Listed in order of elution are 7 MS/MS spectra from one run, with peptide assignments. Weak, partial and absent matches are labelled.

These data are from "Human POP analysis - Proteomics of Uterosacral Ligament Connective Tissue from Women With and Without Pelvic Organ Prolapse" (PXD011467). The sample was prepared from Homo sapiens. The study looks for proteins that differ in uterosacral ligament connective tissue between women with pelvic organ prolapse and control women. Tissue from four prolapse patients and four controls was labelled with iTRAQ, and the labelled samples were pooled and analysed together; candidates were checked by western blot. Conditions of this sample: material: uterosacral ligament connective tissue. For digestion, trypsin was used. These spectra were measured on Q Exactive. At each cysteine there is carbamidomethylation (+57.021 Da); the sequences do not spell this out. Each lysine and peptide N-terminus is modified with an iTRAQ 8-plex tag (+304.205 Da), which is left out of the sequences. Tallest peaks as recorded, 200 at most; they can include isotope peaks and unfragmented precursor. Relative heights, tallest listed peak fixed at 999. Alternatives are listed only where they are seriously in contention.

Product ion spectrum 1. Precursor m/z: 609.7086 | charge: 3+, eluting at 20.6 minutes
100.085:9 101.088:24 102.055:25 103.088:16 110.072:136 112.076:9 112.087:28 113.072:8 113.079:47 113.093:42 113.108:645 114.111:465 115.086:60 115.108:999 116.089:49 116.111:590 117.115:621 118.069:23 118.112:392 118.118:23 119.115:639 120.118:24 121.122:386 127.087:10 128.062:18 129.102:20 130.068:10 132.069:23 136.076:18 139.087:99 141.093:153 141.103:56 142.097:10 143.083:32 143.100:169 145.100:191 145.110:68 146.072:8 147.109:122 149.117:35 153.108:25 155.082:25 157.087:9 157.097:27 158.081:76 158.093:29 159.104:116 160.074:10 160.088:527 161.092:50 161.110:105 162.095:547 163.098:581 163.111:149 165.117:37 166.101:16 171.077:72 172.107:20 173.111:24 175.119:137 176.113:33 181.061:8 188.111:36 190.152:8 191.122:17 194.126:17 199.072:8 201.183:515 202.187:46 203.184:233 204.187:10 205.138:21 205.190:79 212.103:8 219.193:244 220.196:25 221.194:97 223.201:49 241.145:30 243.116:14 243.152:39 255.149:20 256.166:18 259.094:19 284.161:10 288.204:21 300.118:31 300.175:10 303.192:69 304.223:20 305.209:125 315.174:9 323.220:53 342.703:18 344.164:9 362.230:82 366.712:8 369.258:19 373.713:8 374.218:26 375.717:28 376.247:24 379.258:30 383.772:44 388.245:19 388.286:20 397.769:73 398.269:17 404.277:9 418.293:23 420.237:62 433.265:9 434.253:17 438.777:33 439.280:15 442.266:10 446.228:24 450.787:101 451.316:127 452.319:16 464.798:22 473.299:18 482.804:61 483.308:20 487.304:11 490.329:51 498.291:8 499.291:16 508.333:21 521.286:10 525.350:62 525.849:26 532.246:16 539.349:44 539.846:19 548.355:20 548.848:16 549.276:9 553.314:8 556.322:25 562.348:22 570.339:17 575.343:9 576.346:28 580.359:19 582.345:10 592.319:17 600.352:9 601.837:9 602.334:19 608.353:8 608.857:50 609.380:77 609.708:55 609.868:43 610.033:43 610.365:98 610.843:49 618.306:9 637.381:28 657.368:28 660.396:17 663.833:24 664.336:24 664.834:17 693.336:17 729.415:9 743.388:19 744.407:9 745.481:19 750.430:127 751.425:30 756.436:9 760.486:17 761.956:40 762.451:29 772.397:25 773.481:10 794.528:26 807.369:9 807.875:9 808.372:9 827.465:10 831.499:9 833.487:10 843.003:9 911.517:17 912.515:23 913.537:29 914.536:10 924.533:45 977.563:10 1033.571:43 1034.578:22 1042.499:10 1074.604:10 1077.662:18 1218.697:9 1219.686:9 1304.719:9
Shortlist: {"GKP[+15.9949]GLP[+15.9949]GEK": 0.40}
Measured neutral mass: 1826.104 Da
Ion assignments:
* 102.055 = immonium E
* 113.108 = reporter ion
* 114.111 = reporter ion
* 115.108 = reporter ion
* 116.111 = reporter ion
* 117.115 = reporter ion
* 118.112 = reporter ion
* 118.118 = reporter ion
* 119.115 = reporter ion
* 120.118 = reporter ion
* 121.122 = reporter ion
* 305.209 = intact tag
* 362.230 = b1
* 366.712 = y4-H2O^2+
* 375.717 = y4^2+
* 397.769 = b2^2+
* 398.269 = b2^2+ M+1
* 451.316 = y1
* 452.319 = y1 M+1
* 482.804 = b4^2+
* 483.308 = b4^2+ M+1
* 539.349 = b5^2+
* 539.846 = b5^2+ M+1
* 562.348 = y2-H2O
* 580.359 = y2
* 609.708 = precursor^3+
* 637.381 = y3
* 750.430 = y4
* 794.528 = b2
* 1033.571 = y7
* 1034.578 = y7 M+1

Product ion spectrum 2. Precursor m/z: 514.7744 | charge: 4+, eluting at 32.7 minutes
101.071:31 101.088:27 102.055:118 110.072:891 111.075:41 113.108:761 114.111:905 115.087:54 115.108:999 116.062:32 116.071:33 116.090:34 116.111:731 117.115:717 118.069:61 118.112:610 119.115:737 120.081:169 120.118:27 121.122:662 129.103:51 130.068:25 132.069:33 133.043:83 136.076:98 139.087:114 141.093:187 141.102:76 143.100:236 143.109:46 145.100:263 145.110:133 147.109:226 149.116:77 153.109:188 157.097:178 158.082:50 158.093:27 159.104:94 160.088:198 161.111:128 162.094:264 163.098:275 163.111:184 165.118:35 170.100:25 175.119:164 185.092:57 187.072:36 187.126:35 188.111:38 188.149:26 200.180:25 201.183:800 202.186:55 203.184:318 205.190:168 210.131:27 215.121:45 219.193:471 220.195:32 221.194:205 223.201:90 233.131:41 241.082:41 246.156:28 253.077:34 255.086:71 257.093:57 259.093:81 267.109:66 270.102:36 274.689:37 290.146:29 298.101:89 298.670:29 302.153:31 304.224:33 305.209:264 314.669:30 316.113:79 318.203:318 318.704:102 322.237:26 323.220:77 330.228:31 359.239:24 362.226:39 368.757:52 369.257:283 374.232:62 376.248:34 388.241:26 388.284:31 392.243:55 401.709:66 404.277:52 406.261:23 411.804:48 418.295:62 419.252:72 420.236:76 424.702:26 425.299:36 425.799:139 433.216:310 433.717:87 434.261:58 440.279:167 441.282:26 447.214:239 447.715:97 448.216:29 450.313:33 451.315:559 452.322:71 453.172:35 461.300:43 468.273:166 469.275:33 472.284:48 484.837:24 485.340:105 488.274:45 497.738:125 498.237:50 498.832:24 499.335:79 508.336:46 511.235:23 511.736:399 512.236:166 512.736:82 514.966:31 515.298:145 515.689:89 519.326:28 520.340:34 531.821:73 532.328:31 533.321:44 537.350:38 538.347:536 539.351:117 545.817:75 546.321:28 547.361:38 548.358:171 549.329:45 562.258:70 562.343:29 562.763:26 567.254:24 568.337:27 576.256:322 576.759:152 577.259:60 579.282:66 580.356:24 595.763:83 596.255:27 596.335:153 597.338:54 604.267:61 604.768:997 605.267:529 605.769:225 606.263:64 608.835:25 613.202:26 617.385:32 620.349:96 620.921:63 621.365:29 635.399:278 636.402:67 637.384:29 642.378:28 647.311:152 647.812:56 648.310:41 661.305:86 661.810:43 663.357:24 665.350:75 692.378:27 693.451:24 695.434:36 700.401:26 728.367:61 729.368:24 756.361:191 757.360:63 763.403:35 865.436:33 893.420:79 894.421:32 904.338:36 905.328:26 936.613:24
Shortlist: {"YQCHEEGLVPSK with an M+1 precursor": 0.99}
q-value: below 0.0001
Measured neutral mass: 2055.068 Da (M+1 peak)
Stretches of unproven order: none
Ion assignments:
* 101.071 = immonium Q
* 102.055 = immonium E
* 110.072 = immonium H
* 111.075 = immonium H M+1
* 113.108 = reporter ion
* 114.111 = reporter ion
* 115.108 = reporter ion
* 116.111 = reporter ion
* 117.115 = reporter ion
* 118.112 = reporter ion
* 119.115 = reporter ion
* 120.118 = reporter ion
* 121.122 = reporter ion
* 133.043 = immonium C(cam)
* 136.076 = immonium Y
* 298.101 = internal EEG-H2O
* 305.209 = intact tag
* 316.113 = internal EEG
* 318.203 = y3^2+
* 318.704 = y3^2+ M+1
* 440.279 = a1
* 441.282 = a1 M+1
* 447.214 = b4^2+
* 447.715 = b4^2+ M+1
* 448.216 = b4^2+ M+2
* 451.315 = y1
* 452.322 = y1 M+1
* 453.172 = internal HEEG
* 468.273 = b1
* 469.275 = b1 M+1
* 511.736 = b5^2+
* 512.236 = b5^2+ M+1
* 512.736 = b5^2+ M+2
* 520.340 = y2-H2O
* 538.347 = y2
* 539.351 = y2 M+1
* 567.254 = b6-H2O^2+
* 568.337 = a2
* 576.256 = b6^2+
* 576.759 = b6^2+ M+1
* 577.259 = b6^2+ M+2
* 595.763 = b7-H2O^2+
* 596.255 = b7-NH3^2+
* 596.335 = b2
* 597.338 = b2 M+1
* 604.768 = b7^2+
* 605.267 = b7^2+ M+1
* 605.769 = b7^2+ M+2
* 617.385 = y3-H2O
* 635.399 = y3
* 636.402 = y3 M+1
* 661.305 = b8^2+
* 661.810 = b8^2+ M+1
* 728.367 = a3
* 729.368 = a3 M+1
* 756.361 = b3
* 757.360 = b3 M+1
* 893.420 = b4
* 894.421 = b4 M+1

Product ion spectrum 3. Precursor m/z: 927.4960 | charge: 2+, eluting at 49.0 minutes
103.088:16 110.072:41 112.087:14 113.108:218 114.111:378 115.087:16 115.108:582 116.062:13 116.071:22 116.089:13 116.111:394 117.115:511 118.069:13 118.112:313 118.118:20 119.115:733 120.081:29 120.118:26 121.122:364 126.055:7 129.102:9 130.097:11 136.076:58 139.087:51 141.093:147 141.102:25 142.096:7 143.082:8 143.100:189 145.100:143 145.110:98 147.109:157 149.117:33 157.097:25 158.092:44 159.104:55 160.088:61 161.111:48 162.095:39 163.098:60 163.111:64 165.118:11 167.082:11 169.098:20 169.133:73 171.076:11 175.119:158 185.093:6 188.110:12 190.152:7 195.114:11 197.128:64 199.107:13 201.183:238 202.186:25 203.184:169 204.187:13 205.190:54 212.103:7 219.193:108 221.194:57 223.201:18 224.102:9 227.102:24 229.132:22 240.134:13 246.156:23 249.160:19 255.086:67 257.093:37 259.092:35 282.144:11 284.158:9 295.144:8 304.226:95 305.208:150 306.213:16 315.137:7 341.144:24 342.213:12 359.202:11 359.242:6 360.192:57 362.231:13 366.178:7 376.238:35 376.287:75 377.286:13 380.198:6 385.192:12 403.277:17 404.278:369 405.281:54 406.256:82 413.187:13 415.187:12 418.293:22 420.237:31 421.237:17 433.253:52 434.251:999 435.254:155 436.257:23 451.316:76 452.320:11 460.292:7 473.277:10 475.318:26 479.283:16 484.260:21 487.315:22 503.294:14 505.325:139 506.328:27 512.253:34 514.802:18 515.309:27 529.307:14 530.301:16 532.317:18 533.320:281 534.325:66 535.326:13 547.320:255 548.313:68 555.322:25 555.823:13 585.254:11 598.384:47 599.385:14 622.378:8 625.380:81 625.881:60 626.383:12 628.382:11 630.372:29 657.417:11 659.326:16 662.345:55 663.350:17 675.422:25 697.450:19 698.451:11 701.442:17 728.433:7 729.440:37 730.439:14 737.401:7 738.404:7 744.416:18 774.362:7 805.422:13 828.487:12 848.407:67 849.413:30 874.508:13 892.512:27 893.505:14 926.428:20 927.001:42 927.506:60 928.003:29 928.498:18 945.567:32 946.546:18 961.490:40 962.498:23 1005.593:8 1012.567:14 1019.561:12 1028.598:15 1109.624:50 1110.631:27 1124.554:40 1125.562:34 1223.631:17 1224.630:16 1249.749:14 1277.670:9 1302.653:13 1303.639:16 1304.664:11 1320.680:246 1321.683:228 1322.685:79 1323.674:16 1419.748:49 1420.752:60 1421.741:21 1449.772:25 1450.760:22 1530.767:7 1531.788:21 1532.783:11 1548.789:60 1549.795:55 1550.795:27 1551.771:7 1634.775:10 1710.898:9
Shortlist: {"EVPVYIGEDSTIAR with an M+1 precursor": 0.99}
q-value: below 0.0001
Measured neutral mass: 1852.977 Da (M+1 peak)
Stretches of unproven order: G7-E8
Ion assignments:
* 112.087 = immonium R-NH3
* 113.108 = reporter ion
* 114.111 = reporter ion
* 115.108 = reporter ion
* 116.111 = reporter ion
* 117.115 = reporter ion
* 118.112 = reporter ion
* 118.118 = reporter ion
* 119.115 = reporter ion
* 120.118 = reporter ion
* 121.122 = reporter ion
* 136.076 = immonium Y
* 158.092 = y1-NH3
* 169.133 = internal VP-CO
* 175.119 = y1
* 197.128 = internal VP
* 229.132 = y2-NH3
* 246.156 = y2
* 342.213 = y3-NH3
* 359.242 = y3
* 360.192 = internal PVY
* 406.256 = a1
* 434.251 = b1
* 435.254 = b1 M+1
* 436.257 = b1 M+2
* 460.292 = y4
* 473.277 = internal PVYI
* 505.325 = a2
* 506.328 = a2 M+1
* 515.309 = b2-H2O
* 529.307 = y5-H2O
* 530.301 = y5-NH3
* 533.320 = b2
* 534.325 = b2 M+1
* 535.326 = b2 M+2
* 547.320 = y5
* 630.372 = b3
* 662.345 = y6
* 663.350 = y6 M+1
* 729.440 = b4
* 730.439 = b4 M+1
* 774.362 = y7-NH3
* 848.407 = y8
* 849.413 = y8 M+1
* 874.508 = b5-H2O
* 892.512 = b5
* 927.001 = precursor^2+
* 927.506 = precursor^2+ M+1
* 928.003 = precursor^2+ M+2
* 928.498 = precursor^2+ M+3
* 961.490 = y9
* 962.498 = y9 M+1
* 1005.593 = b6
* 1124.554 = y10
* 1125.562 = y10 M+1
* 1223.631 = y11
* 1224.630 = y11 M+1
* 1302.653 = y12-H2O
* 1303.639 = y12-NH3
* 1320.680 = y12
* 1321.683 = y12 M+1
* 1322.685 = y12 M+2
* 1419.748 = y13
* 1420.752 = y13 M+1

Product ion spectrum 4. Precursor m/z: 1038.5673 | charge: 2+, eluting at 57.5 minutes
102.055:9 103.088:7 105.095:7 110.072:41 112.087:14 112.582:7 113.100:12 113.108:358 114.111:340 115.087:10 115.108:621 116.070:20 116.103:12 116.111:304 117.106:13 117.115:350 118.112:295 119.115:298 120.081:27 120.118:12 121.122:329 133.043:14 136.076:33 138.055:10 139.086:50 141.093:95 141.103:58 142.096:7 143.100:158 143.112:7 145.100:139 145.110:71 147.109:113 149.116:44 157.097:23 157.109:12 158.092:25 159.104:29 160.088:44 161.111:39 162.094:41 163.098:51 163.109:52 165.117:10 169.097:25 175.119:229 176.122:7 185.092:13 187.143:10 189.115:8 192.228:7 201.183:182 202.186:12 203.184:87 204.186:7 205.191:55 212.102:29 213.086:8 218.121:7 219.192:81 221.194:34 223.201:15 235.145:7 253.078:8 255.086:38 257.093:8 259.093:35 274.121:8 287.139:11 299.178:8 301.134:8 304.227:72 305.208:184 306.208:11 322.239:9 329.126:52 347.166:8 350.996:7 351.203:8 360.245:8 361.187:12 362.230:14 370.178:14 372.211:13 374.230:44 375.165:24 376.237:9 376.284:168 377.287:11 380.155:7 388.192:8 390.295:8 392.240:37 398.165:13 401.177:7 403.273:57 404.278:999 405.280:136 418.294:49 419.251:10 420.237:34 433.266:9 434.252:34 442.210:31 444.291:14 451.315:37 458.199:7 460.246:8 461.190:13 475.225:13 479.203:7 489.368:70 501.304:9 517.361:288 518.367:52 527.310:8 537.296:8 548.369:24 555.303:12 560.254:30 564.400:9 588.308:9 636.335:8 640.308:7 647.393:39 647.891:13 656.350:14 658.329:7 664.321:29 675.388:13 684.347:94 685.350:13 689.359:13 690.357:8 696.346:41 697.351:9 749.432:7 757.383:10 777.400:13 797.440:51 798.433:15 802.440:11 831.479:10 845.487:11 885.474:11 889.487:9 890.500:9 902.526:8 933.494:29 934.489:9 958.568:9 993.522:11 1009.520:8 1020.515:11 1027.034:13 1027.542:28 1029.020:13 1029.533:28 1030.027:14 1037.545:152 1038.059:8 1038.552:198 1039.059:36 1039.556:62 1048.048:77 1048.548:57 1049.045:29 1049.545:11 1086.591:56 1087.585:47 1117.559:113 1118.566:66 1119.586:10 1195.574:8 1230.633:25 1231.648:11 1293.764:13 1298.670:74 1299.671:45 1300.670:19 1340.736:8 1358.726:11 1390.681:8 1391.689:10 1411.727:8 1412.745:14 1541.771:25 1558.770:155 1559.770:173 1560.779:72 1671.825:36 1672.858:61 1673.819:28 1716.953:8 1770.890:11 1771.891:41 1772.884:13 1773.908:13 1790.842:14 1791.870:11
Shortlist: {"VIPACLPSPNYVVADR with an M+1 precursor": 0.99}
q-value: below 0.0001
Measured neutral mass: 2075.120 Da (M+1 peak)
Stretches of unproven order: P3-A4, P9-V12, A14-D15
Ion assignments:
* 112.087 = immonium R-NH3
* 113.108 = reporter ion
* 114.111 = reporter ion
* 115.108 = reporter ion
* 116.103 = reporter ion
* 116.111 = reporter ion
* 117.106 = reporter ion
* 117.115 = reporter ion
* 118.112 = reporter ion
* 119.115 = reporter ion
* 120.118 = reporter ion
* 121.122 = reporter ion
* 133.043 = immonium C(cam)
* 136.076 = immonium Y
* 157.109 = y1-H2O
* 158.092 = y1-NH3
* 175.119 = y1
* 176.122 = y1 M+1
* 329.126 = internal PAC
* 361.187 = y3
* 375.165 = internal PNY
* 376.284 = a1
* 377.287 = a1 M+1
* 404.278 = b1
* 405.280 = b1 M+1
* 442.210 = internal IPAC
* 460.246 = y4
* 489.368 = a2
* 517.361 = b2
* 518.367 = b2 M+1
* 845.487 = b5
* 933.494 = y8
* 934.489 = y8 M+1
* 958.568 = b6
* 1020.515 = y9
* 1029.533 = precursor-NH3^2+
* 1030.027 = precursor-NH3^2+ M+1
* 1117.559 = y10
* 1118.566 = y10 M+1
* 1230.633 = y11
* 1390.681 = y12
* 1391.689 = y12 M+1
* 1541.771 = y14-NH3
* 1558.770 = y14
* 1559.770 = y14 M+1
* 1560.779 = y14 M+2
* 1671.825 = y15

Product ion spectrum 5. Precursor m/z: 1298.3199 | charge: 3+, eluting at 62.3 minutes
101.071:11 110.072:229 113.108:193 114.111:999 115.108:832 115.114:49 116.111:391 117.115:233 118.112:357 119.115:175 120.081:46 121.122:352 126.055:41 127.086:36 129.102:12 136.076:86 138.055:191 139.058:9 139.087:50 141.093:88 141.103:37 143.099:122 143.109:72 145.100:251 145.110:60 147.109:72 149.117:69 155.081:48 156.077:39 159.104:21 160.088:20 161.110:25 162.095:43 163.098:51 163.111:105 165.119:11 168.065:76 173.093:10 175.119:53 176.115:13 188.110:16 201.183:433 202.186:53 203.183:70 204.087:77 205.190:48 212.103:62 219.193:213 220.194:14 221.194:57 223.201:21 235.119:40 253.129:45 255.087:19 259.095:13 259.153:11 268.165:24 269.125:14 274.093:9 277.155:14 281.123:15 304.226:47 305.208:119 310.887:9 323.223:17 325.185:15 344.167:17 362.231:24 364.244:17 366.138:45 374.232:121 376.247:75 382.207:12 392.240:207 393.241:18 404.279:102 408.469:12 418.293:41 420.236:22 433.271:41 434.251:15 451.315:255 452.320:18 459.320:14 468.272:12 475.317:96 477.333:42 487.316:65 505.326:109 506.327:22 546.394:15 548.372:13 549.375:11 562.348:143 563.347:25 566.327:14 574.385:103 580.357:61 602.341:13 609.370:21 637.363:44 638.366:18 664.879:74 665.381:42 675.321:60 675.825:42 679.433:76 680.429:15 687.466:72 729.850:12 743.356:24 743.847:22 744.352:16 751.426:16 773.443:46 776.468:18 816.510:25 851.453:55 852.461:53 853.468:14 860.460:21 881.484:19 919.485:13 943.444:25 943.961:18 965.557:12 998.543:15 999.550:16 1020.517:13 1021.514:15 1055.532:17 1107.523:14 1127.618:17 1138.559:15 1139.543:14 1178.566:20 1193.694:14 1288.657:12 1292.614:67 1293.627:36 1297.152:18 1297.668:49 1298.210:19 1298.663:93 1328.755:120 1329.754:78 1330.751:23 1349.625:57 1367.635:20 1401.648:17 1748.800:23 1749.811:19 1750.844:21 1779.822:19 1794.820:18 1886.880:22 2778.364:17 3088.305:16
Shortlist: {"SLGPNSCSANGPGLYLIHGPNLYCYSDVEK with an M+2 precursor": 0.45, "SLGPNSCSANGPGLYLIHGPN[+0.9840]LYCYSDVEK with an M+1 precursor": 0.45}
Measured neutral mass: 3891.938 Da (M+2 peak)
Ion assignments (first sequence):
* 110.072 = immonium H
* 113.108 = reporter ion
* 114.111 = reporter ion
* 115.108 = reporter ion
* 115.114 = reporter ion
* 116.111 = reporter ion
* 117.115 = reporter ion
* 118.112 = reporter ion
* 119.115 = reporter ion
* 121.122 = reporter ion
* 136.076 = immonium Y
* 212.103 = internal GPG
* 268.165 = internal LGP
* 269.125 = internal GPN
* 305.208 = intact tag
* 325.185 = internal PNL
* 364.244 = a1
* 382.207 = internal LGPN
* 392.240 = b1
* 393.241 = b1 M+1
* 451.315 = y1
* 452.320 = y1 M+1
* 477.333 = a2
* 487.316 = b2-H2O
* 505.326 = b2
* 506.327 = b2 M+1
* 562.348 = b3
* 563.347 = b3 M+1
* 580.357 = y2
* 675.321 = y8-H2O^2+
* 675.825 = y8-H2O^2+ M+1
* 679.433 = y3
* 773.443 = b5
* 881.484 = y5
* 943.444 = y13^2+
* 1107.523 = b8
* 1178.566 = b9
* 1292.614 = b10
* 1293.627 = b10 M+1
* 1349.625 = b11
* 1367.635 = y8

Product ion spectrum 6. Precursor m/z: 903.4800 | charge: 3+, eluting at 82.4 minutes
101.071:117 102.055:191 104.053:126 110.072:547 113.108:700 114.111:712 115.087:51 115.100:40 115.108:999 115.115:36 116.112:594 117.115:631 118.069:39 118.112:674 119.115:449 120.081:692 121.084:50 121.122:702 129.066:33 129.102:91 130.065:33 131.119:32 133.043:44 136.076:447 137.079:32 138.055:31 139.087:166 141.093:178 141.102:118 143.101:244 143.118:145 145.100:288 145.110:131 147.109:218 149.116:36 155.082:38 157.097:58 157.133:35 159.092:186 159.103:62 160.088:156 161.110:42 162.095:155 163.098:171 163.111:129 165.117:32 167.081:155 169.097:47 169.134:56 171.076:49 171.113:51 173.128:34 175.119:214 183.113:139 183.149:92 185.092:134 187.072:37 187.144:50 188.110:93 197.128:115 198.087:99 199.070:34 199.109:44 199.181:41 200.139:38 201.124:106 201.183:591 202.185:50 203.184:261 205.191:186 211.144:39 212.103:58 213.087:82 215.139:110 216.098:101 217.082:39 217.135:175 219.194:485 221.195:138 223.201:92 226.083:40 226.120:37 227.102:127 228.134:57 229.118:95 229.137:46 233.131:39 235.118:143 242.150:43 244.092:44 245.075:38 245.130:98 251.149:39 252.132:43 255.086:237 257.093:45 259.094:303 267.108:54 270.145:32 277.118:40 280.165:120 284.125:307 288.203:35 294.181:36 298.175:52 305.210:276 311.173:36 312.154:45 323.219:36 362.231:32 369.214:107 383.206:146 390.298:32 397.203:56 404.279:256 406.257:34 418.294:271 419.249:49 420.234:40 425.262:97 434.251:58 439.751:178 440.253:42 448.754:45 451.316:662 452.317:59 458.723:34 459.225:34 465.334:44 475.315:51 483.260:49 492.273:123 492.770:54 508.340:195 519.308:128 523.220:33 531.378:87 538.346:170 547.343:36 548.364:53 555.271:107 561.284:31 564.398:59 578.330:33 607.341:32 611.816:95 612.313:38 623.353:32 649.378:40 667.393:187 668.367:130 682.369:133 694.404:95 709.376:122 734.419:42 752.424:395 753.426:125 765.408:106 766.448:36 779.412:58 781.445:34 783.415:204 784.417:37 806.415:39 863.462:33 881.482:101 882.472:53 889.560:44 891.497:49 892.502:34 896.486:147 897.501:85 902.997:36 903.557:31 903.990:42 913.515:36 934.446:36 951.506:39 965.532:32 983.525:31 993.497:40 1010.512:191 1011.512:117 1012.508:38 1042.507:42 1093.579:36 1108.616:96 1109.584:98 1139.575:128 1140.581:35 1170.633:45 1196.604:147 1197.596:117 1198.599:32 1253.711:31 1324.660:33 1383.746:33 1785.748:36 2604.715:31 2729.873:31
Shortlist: {"VDYTLSSSLLQSVEEPMVHLR with an M+1 precursor": 0.98}
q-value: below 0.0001
Measured neutral mass: 2707.418 Da (M+1 peak)
Stretches of unproven order: S7-L10, P16-V18
Ion assignments:
* 101.071 = immonium Q
* 102.055 = immonium E
* 104.053 = immonium M
* 110.072 = immonium H
* 113.108 = reporter ion
* 114.111 = reporter ion
* 115.108 = reporter ion
* 115.115 = reporter ion
* 116.112 = reporter ion
* 117.115 = reporter ion
* 118.112 = reporter ion
* 119.115 = reporter ion
* 121.122 = reporter ion
* 136.076 = immonium Y
* 137.079 = immonium Y M+1
* 175.119 = y1
* 288.203 = y2
* 404.279 = b1
* 425.262 = y3
* 519.308 = b2
* 682.369 = b3
* 752.424 = y6
* 753.426 = y6 M+1
* 765.408 = b4-H2O
* 783.415 = b4
* 784.417 = b4 M+1
* 863.462 = y7-H2O
* 881.482 = y7
* 896.486 = b5
* 965.532 = b6-H2O
* 983.525 = b6
* 993.497 = y8-NH3
* 1010.512 = y8
* 1011.512 = y8 M+1
* 1012.508 = y8 M+2
* 1109.584 = y9
* 1139.575 = b8-H2O
* 1140.581 = b8-H2O M+1
* 1196.604 = y10
* 1324.660 = y11
* 1383.746 = b10

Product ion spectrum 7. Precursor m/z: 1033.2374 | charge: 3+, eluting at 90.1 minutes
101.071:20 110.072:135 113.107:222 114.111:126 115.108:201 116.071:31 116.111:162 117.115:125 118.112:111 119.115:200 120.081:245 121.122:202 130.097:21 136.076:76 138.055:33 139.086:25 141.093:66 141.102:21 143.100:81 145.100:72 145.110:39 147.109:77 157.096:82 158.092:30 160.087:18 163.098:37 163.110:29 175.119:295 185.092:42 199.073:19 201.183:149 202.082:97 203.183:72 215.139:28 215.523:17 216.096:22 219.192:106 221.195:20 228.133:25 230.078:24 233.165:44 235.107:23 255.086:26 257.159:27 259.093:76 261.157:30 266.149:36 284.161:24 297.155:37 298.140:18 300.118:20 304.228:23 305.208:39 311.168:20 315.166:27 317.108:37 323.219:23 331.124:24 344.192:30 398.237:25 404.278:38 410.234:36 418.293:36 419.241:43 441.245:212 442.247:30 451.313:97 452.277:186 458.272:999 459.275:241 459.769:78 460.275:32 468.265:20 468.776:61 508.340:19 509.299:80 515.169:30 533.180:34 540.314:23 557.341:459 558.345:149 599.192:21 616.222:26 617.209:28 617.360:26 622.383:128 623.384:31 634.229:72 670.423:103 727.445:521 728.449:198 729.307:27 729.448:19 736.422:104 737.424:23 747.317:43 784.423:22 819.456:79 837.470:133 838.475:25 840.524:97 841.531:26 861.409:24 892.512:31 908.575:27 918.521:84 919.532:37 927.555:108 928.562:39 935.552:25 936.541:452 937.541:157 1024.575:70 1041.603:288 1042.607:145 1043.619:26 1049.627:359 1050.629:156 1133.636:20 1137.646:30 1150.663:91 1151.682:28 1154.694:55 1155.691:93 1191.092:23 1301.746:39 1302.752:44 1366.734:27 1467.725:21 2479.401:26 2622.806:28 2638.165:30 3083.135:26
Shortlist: {"FGLNTVLTTDNSDLFINSIGIVPSVR with an M+1 precursor": 0.98}
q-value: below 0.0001
Measured neutral mass: 3096.690 Da (M+1 peak)
Stretches of unproven order: T9-D10, N11-L14, P23-V25
Ion assignments:
* 113.107 = reporter ion
* 114.111 = reporter ion
* 115.108 = reporter ion
* 116.111 = reporter ion
* 117.115 = reporter ion
* 118.112 = reporter ion
* 119.115 = reporter ion
* 121.122 = reporter ion
* 157.096 = internal PS-CO
* 158.092 = y1-NH3
* 175.119 = y1
* 185.092 = internal PS
* 202.082 = internal NS
* 215.139 = internal LT
* 216.096 = internal NT
* 228.133 = internal LN
* 230.078 = internal DN
* 233.165 = internal LF-CO
* 257.159 = y2-NH3
* 261.157 = internal LF
* 266.149 = internal VPS-H2O
* 284.161 = internal VPS
* 297.155 = internal NTV-H2O
* 305.208 = intact tag
* 315.166 = internal NTV
* 317.108 = internal DNS
* 331.124 = internal TDN
* 344.192 = y3-NH3
* 441.245 = y4-NH3
* 442.247 = y4-NH3 M+1
* 452.277 = b1
* 458.272 = y4
* 459.275 = y4 M+1
* 460.275 = y4 M+2
* 509.299 = b2
* 540.314 = y5-NH3
* 557.341 = y5
* 558.345 = y5 M+1
* 622.383 = b3
* 623.384 = b3 M+1
* 670.423 = y6
* 727.445 = y7
* 728.449 = y7 M+1
* 729.448 = y7 M+2
* 736.422 = b4
* 737.424 = b4 M+1
* 819.456 = b5-H2O
* 837.470 = b5
* 838.475 = b5 M+1
* 840.524 = y8
* 841.531 = y8 M+1
* 918.521 = b6-H2O
* 919.532 = b6-H2O M+1
* 927.555 = y9
* 928.562 = y9 M+1
* 936.541 = b6
* 937.541 = b6 M+1
* 1024.575 = y10-NH3
* 1041.603 = y10
* 1042.607 = y10 M+1
* 1043.619 = y10 M+2
* 1049.627 = b7
* 1050.629 = b7 M+1
* 1133.636 = b8-NH3
* 1137.646 = y11-NH3
* 1150.663 = b8
* 1154.694 = y11
* 1155.691 = y11 M+1
* 1301.746 = y12
* 1302.752 = y12 M+1
* 1366.734 = b10